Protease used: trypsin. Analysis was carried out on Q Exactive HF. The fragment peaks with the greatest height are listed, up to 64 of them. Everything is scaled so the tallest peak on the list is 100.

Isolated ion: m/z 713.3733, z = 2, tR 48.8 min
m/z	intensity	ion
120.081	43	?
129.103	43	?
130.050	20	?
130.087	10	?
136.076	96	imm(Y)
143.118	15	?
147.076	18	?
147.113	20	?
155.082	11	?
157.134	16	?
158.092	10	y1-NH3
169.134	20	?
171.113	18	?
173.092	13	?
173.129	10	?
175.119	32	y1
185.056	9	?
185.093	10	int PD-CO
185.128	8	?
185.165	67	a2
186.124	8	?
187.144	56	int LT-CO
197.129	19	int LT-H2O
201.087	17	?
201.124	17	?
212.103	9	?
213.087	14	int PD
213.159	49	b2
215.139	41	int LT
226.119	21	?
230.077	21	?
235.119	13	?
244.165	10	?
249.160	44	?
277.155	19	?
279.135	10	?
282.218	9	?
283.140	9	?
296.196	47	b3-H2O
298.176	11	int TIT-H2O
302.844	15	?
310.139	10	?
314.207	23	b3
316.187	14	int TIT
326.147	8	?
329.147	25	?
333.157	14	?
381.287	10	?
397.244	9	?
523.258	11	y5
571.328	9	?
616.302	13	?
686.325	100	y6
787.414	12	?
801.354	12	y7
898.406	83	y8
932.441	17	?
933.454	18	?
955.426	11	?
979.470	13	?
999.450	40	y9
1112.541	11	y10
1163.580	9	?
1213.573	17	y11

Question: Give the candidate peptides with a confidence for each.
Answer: VLTITPDYGYGAR (high, 99%)

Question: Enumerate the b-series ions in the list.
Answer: b2 and b3.

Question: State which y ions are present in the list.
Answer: y1, y5, y6, y7, y8, y9, y10 and y11.